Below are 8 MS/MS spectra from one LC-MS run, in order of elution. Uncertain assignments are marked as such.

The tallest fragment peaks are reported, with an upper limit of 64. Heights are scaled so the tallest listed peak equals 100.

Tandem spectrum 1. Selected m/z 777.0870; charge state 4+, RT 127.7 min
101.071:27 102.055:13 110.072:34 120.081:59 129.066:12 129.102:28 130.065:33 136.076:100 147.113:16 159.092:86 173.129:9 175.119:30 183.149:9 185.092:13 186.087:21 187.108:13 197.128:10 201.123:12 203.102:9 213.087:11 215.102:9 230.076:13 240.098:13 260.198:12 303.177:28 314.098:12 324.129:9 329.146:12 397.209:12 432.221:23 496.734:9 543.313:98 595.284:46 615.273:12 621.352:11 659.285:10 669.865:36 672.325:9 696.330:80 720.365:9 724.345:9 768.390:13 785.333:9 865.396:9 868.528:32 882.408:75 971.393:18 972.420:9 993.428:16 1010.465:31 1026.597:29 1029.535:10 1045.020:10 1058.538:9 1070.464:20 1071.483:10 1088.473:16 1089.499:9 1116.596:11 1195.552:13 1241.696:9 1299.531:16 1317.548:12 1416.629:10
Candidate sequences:
- ETWDDRWVNDVEDSYGQQWTYEQR: 0.90
Modifications: none | Intensity explained: 55% | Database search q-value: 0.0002
Matched peaks:
101.071 27 imm Q
102.055 13 a1+
110.072 34 ?
120.081 59 ?
129.066 12 ?
129.102 28 ?
130.065 33 ?
136.076 100 imm Y
147.113 16 ?
159.092 86 imm W
173.129 9 ?
175.119 30 y1+
183.149 9 ?
185.092 13 ?
186.087 21 GQ internal
187.108 13 DV-CO internal
197.128 10 ?
201.123 12 ?
203.102 9 a2+
213.087 11 b2-H2O+
215.102 9 DV internal
230.076 13 ND internal
240.098 13 ?
260.198 12 ?
303.177 28 y2+
314.098 12 ?
324.129 9 ?
329.146 12 VND internal
397.209 12 ?
432.221 23 y3+
496.734 9 y7-H2O++
543.313 98 ?
595.284 46 y4+
615.273 12 ?
621.352 11 ?
659.285 10 b10++
669.865 36 ?
672.325 9 ?
696.330 80 y5+
720.365 9 ?
724.345 9 ?
768.390 13 ?
785.333 9 ?
865.396 9 y6-NH3+
868.528 32 ?
882.408 75 y6+
971.393 18 b7-H2O+
972.420 9 ?
993.428 16 y7-NH3+
1010.465 31 y7+
1026.597 29 ?
1029.535 10 ?
1045.020 10 ?
1058.538 9 ?
1070.464 20 b8-H2O+
1071.483 10 ?
1088.473 16 b8+
1089.499 9 ?
1116.596 11 ?
1195.552 13 y9+
1241.696 9 ?
1299.531 16 b10-H2O+
1317.548 12 b10+
1416.629 10 b11+

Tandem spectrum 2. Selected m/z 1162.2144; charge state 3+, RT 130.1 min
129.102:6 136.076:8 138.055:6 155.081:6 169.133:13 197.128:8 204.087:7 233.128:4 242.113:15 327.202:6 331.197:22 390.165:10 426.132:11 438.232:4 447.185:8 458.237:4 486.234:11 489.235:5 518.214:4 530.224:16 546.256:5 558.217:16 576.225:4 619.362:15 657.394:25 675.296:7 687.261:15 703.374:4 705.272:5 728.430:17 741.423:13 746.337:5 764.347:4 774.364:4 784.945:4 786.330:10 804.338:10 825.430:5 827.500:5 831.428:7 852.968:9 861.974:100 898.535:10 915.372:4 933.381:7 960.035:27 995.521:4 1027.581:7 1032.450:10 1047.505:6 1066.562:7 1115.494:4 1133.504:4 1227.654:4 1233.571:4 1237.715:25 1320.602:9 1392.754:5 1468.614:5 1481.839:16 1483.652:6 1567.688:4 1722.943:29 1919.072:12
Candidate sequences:
- DYM(+15.99)VSNPSLITKQMLTYYSADTDQGQELTR: 0.55
Matched peaks:
129.102 6 ?
136.076 8 imm Y
138.055 6 ?
155.081 6 ?
169.133 13 ?
197.128 8 ?
204.087 7 ?
233.128 4 ?
242.113 15 ?
327.202 6 ?
331.197 22 ?
390.165 10 ?
426.132 11 b3+
438.232 4 ?
447.185 8 ?
458.237 4 ?
486.234 11 ?
489.235 5 ?
518.214 4 ?
530.224 16 ?
546.256 5 ?
558.217 16 ?
576.225 4 ?
619.362 15 ?
657.394 25 ?
675.296 7 ?
687.261 15 ?
703.374 4 y6+
705.272 5 ?
728.430 17 ?
741.423 13 ?
746.337 5 ?
764.347 4 ?
774.364 4 ?
784.945 4 ?
786.330 10 ?
804.338 10 ?
825.430 5 ?
827.500 5 ?
831.428 7 y7+
852.968 9 ?
861.974 100 ?
898.535 10 ?
915.372 4 ?
933.381 7 ?
960.035 27 ?
995.521 4 ?
1027.581 7 ?
1032.450 10 ?
1047.505 6 y9+
1066.562 7 ?
1115.494 4 ?
1133.504 4 ?
1227.654 4 ?
1233.571 4 y11+
1237.715 25 ?
1320.602 9 y12+
1392.754 5 ?
1468.614 5 ?
1481.839 16 ?
1483.652 6 y13+
1567.688 4 ?
1722.943 29 ?
1919.072 12 ?
Likely interfering peptide: EEGPYEVEVTYDGVPVPGSPFPLEAVAPTKPSK (3+, m/z 1162.58): 331.197 y3+ | 576.225 b5+ | 657.394 y6+ | 705.272 b6+ | 728.430 y7+ | 804.338 b7+ | 827.500 y8+ | 898.535 y9+ | 933.381 b8+ | 1027.581 y10+ | 1032.450 b9+ | 1133.504 b10+ | 1237.715 y12+ | 1468.614 b13+ | 1481.839 y14+ | 1567.688 b14+ | 1722.943 y17+ | 1919.072 y19+

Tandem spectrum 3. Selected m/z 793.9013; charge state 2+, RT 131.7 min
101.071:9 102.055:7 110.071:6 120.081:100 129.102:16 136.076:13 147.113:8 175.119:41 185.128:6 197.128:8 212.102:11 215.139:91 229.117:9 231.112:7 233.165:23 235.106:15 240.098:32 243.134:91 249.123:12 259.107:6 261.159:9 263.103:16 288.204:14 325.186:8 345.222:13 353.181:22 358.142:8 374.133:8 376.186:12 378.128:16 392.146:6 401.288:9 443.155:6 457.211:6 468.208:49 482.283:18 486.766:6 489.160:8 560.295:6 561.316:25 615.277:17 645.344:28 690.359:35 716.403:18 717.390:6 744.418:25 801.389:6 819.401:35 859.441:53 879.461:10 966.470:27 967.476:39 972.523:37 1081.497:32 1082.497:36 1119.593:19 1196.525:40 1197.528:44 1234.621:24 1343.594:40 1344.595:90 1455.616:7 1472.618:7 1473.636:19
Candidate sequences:
- (-17.03)-QQIDFLDVYHGLR: 0.99
Modifications: cyclisation to pyroglutamate on the N-terminus | Intensity explained: 38% | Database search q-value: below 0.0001
Matched peaks:
101.071 9 imm Q
102.055 7 ?
110.071 6 imm H
120.081 100 imm F
129.102 16 ?
136.076 13 imm Y
147.113 8 ?
175.119 41 y1+
185.128 6 ?
197.128 8 ?
212.102 11 a2+
215.139 91 ?
229.117 9 ?
231.112 7 ?
233.165 23 ?
235.106 15 ?
240.098 32 b2+
243.134 91 ?
249.123 12 ?
259.107 6 ?
261.159 9 ?
263.103 16 ?
288.204 14 y2+
325.186 8 a3+
345.222 13 y3+
353.181 22 b3+
358.142 8 ?
374.133 8 ?
376.186 12 IDF internal
378.128 16 ?
392.146 6 ?
401.288 9 ?
443.155 6 ?
457.211 6 ?
468.208 49 b4+
482.283 18 y4+
486.766 6 y8++
489.160 8 ?
560.295 6 y9++
561.316 25 ?
615.277 17 b5+
645.344 28 y5+
690.359 35 ?
716.403 18 ?
717.390 6 ?
744.418 25 y6+
801.389 6 ?
819.401 35 ?
859.441 53 y7+
879.461 10 ?
966.470 27 ?
967.476 39 ?
972.523 37 y8+
1081.497 32 ?
1082.497 36 ?
1119.593 19 y9+
1196.525 40 ?
1197.528 44 ?
1234.621 24 y10+
1343.594 40 ?
1344.595 90 ?
1455.616 7 ?
1472.618 7 ?
1473.636 19 ?

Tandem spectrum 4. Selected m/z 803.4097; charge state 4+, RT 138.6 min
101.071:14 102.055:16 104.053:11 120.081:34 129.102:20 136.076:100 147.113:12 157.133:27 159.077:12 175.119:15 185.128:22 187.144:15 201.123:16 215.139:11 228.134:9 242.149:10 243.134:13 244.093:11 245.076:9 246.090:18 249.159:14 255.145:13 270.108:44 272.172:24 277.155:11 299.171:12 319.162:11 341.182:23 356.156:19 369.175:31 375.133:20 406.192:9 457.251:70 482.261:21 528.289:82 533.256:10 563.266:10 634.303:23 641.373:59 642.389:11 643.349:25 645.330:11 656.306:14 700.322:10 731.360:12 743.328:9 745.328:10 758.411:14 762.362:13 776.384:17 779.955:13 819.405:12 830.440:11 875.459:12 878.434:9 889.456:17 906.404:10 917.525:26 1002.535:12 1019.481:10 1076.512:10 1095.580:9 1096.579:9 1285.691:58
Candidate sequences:
- MNEPLASYLGYTVNSATIPGDVLYIAGQPR: 0.90
Modifications: none | Intensity explained: 67% | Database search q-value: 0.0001
Matched peaks:
101.071 14 imm Q
102.055 16 imm E
104.053 11 imm M
120.081 34 ?
129.102 20 ?
136.076 100 imm Y
147.113 12 ?
157.133 27 LA-CO internal
159.077 12 AS internal
175.119 15 y1+
185.128 22 LA internal
187.144 15 TI-CO internal
201.123 16 TV internal
215.139 11 TI internal
228.134 9 ?
242.149 10 IAG internal
243.134 13 ?
244.093 11 NE internal
245.076 9 ?
246.090 18 b2+
249.159 14 YL-CO internal
255.145 13 y2-NH3+
270.108 44 PGD internal
272.172 24 y2+
277.155 11 YL internal
299.171 12 ?
319.162 11 ?
341.182 23 ?
356.156 19 ?
369.175 31 PGDV internal
375.133 20 b3+
406.192 9 ?
457.251 70 y4+
482.261 21 PGDVL internal
528.289 82 y5+
533.256 10 ?
563.266 10 ?
634.303 23 ?
641.373 59 y6+
642.389 11 ?
643.349 25 y12++
645.330 11 ?
656.306 14 b6+
700.322 10 ?
731.360 12 ?
743.328 9 ?
745.328 10 ?
758.411 14 ?
762.362 13 ?
776.384 17 ?
779.955 13 ?
819.405 12 ?
830.440 11 ?
875.459 12 ?
878.434 9 ?
889.456 17 ?
906.404 10 b8+
917.525 26 y8+
1002.535 12 ?
1019.481 10 b9+
1076.512 10 b10+
1095.580 9 ?
1096.579 9 y21++
1285.691 58 y12+

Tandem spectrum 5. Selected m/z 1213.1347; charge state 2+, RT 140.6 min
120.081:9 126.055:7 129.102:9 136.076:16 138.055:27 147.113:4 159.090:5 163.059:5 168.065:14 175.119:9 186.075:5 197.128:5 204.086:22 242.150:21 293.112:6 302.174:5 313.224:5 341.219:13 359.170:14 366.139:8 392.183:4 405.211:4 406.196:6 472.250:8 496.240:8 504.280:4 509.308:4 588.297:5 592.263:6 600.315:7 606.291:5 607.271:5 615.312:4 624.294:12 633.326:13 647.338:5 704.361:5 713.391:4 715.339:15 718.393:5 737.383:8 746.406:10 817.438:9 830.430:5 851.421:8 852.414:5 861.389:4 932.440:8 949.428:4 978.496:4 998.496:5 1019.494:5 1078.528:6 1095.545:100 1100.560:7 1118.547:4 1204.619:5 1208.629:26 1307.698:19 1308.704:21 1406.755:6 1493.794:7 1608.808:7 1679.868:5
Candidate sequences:
- GALVYELADSVVIPFNIQDYAK: 0.99
Modifications: none | Intensity explained: 69% | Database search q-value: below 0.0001
Matched peaks:
120.081 9 imm F
126.055 7 ?
129.102 9 y1-H2O+
136.076 16 imm Y
138.055 27 ?
147.113 4 y1+
159.090 5 ?
163.059 5 ?
168.065 14 ?
175.119 9 ?
186.075 5 ?
197.128 5 ?
204.086 22 ?
242.150 21 b3+
293.112 6 YE internal
302.174 5 ?
313.224 5 a4+
341.219 13 b4+
359.170 14 PFN internal
366.139 8 ?
392.183 4 VYE internal
405.211 4 ?
406.196 6 YEL internal
472.250 8 ?
496.240 8 y4+
504.280 4 b5+
509.308 4 ?
588.297 5 ?
592.263 6 ?
600.315 7 PFNIQ internal
606.291 5 y5-H2O+
607.271 5 y5-NH3+
615.312 4 b6-H2O+
624.294 12 y5+
633.326 13 b6+
647.338 5 ?
704.361 5 ?
713.391 4 ?
715.339 15 PFNIQD internal
718.393 5 ?
737.383 8 y6+
746.406 10 b7+
817.438 9 b8+
830.430 5 ?
851.421 8 y7+
852.414 5 ?
861.389 4 ?
932.440 8 ?
949.428 4 ?
978.496 4 ?
998.496 5 y8+
1019.494 5 b10+
1078.528 6 y9-NH3+
1095.545 100 y9+
1100.560 7 b11-H2O+
1118.547 4 ?
1204.619 5 parent-NH3++
1208.629 26 y10+
1307.698 19 y11+
1308.704 21 y11+ isotope
1406.755 6 y12+
1493.794 7 y13+
1608.808 7 y14+
1679.868 5 y15+

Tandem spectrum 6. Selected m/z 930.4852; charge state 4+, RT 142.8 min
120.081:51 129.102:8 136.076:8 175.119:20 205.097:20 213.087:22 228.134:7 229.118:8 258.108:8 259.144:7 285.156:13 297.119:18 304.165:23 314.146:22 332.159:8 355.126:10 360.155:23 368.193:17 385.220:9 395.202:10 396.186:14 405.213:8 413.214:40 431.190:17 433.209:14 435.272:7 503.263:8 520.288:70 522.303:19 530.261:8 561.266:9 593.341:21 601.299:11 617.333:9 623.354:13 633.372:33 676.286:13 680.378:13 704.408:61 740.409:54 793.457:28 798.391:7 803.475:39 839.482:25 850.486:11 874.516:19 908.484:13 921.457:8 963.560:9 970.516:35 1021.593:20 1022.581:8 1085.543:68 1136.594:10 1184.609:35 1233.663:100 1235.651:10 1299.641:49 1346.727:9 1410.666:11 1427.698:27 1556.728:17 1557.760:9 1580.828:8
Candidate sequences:
- QGGAVPIGIGIGNADISEM(+15.99)QTISFIPDFAVAIPTFR: 0.99
Modifications: oxidation on M19 | Intensity explained: 56% | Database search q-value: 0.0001
Matched peaks:
120.081 51 imm F
129.102 8 ?
136.076 8 ?
175.119 20 y1+
205.097 20 ?
213.087 22 PD internal
228.134 7 GAV internal
229.118 8 DI internal
258.108 8 ?
259.144 7 ?
285.156 13 IGN internal
297.119 18 b4-NH3+
304.165 23 ?
314.146 22 b4+
332.159 8 ?
355.126 10 ?
360.155 23 PDF internal
368.193 17 ?
385.220 9 a5+
395.202 10 b5-H2O+
396.186 14 b5-NH3+
405.213 8 ?
413.214 40 b5+
431.190 17 PDFA internal
433.209 14 ?
435.272 7 ?
503.263 8 y4-NH3+
520.288 70 y4+
522.303 19 ?
530.261 8 PDFAV internal
561.266 9 ?
593.341 21 ?
601.299 11 PDFAVA internal
617.333 9 y11++
623.354 13 b7+
633.372 33 y5+
676.286 13 ?
680.378 13 b8+
704.408 61 y6+
740.409 54 ?
793.457 28 b9+
798.391 7 ?
803.475 39 y7+
839.482 25 ?
850.486 11 b10+
874.516 19 y8+
908.484 13 ?
921.457 8 ?
963.560 9 b11+
970.516 35 ?
1021.593 20 y9+
1022.581 8 ?
1085.543 68 ?
1136.594 10 y10+
1184.609 35 ?
1233.663 100 y11+
1235.651 10 ?
1299.641 49 ?
1346.727 9 ?
1410.666 11 ?
1427.698 27 ?
1556.728 17 ?
1557.760 9 ?
1580.828 8 y14+
Likely interfering peptide: FGVEQDVDMVFASFIR (2+, m/z 930.45): 205.097 b2+ | 304.165 b3+ | 433.209 b4+ | 435.272 y3+ | 522.303 y4+ | 561.266 b5+ | 593.341 y5+ | 740.409 y6+ | 839.482 y7+ | 970.516 y8+ | 1085.543 y9+ | 1184.609 y10+ | 1299.641 y11+ | 1427.698 y12+

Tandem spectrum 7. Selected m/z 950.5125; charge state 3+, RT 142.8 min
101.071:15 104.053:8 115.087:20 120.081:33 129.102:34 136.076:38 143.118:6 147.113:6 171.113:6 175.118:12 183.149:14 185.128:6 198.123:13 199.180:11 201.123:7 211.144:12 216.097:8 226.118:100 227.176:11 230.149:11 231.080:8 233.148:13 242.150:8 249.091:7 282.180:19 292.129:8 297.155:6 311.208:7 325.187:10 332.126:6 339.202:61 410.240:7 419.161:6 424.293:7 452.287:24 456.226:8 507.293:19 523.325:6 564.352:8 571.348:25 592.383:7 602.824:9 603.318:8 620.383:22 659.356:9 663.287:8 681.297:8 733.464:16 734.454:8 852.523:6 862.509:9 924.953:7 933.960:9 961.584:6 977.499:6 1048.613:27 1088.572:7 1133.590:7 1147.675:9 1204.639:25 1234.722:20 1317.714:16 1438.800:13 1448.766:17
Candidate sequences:
- TKPNLMFSTLAIMSTM(+15.99)TLPLAPQLIT: 0.85
Modifications: oxidation on M16 | Intensity explained: 39% | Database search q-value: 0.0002
Matched peaks:
101.071 15 imm Q
104.053 8 imm M
115.087 20 ?
120.081 33 imm F
129.102 34 ?
136.076 38 ?
143.118 6 ?
147.113 6 ?
171.113 6 ?
175.118 12 ?
183.149 14 ?
185.128 6 ?
198.123 13 ?
199.180 11 ?
201.123 7 ?
211.144 12 ?
216.097 8 ?
226.118 100 ?
227.176 11 ?
230.149 11 b2+
231.080 8 ?
233.148 13 y2+
242.150 8 ?
249.091 7 ?
282.180 19 PLA internal
292.129 8 ?
297.155 6 APQ internal
311.208 7 ?
325.187 10 PNL internal
332.126 6 ?
339.202 61 PQL internal
410.240 7 LAPQ internal
419.161 6 ?
424.293 7 ?
452.287 24 PQLI internal
456.226 8 PNLM internal
507.293 19 PLAPQ internal
523.325 6 ?
564.352 8 ?
571.348 25 y5+
592.383 7 ?
602.824 9 b11++
603.318 8 ?
620.383 22 ?
659.356 9 b12++
663.287 8 ?
681.297 8 ?
733.464 16 ?
734.454 8 ?
852.523 6 y8+
862.509 9 ?
924.953 7 ?
933.960 9 b17-H2O++
961.584 6 ?
977.499 6 ?
1048.613 27 ?
1088.572 7 ?
1133.590 7 b10+
1147.675 9 ?
1204.639 25 b11+
1234.722 20 ?
1317.714 16 b12+
1438.800 13 ?
1448.766 17 b13+

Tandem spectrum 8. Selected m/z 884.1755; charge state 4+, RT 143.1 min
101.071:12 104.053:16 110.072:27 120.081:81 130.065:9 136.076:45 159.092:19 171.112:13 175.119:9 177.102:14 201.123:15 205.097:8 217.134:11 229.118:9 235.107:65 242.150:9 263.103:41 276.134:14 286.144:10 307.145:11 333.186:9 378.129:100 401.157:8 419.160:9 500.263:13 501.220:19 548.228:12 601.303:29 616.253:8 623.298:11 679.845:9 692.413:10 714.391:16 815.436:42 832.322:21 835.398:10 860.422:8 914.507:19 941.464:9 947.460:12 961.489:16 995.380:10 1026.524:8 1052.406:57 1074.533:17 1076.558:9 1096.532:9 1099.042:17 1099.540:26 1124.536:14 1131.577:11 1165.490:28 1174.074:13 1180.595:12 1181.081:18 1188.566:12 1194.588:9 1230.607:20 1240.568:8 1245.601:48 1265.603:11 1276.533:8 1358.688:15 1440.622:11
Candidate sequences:
- DFDLGFSGNSEDVVMHAIQLLGNC(+57.02)VTITHTSR: 0.90
Modifications: carbamidomethylation on C24 | Intensity explained: 55% | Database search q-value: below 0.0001
Matched peaks:
101.071 12 imm Q
104.053 16 imm M
110.072 27 imm H
120.081 81 imm F
130.065 9 ?
136.076 45 ?
159.092 19 ?
171.112 13 LG internal
175.119 9 y1+
177.102 14 GF-CO internal
201.123 15 VT internal
205.097 8 GF internal
217.134 11 ?
229.118 9 DL internal
235.107 65 a2+
242.150 9 IQ internal
263.103 41 b2+
276.134 14 ?
286.144 10 ?
307.145 11 ?
333.186 9 ?
378.129 100 b3+
401.157 8 ?
419.160 9 ?
500.263 13 y4+
501.220 19 ?
548.228 12 b5+
601.303 29 y5+
616.253 8 ?
623.298 11 y11++
679.845 9 y12++
692.413 10 ?
714.391 16 y6+
815.436 42 y7+
832.322 21 ?
835.398 10 ?
860.422 8 ?
914.507 19 y8+
941.464 9 ?
947.460 12 ?
961.489 16 ?
995.380 10 ?
1026.524 8 y18++
1052.406 57 ?
1074.533 17 y9+
1076.558 9 ?
1096.532 9 ?
1099.042 17 ?
1099.540 26 ?
1124.536 14 ?
1131.577 11 ?
1165.490 28 ?
1174.074 13 ?
1180.595 12 ?
1181.081 18 ?
1188.566 12 y10+
1194.588 9 ?
1230.607 20 ?
1240.568 8 ?
1245.601 48 y11+
1265.603 11 ?
1276.533 8 ?
1358.688 15 y12+
1440.622 11 ?

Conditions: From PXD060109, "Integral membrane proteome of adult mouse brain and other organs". The sample analysed here came from Mus musculus. Label-free quantitative proteomics of integral membrane fractions from brain and other organs of adult wild-type mice, used to compare the abundance of calcium transport systems (PMCA, NCX, SERCA) across tissues. There is one run per tissue. Cleavage enzyme: trypsin.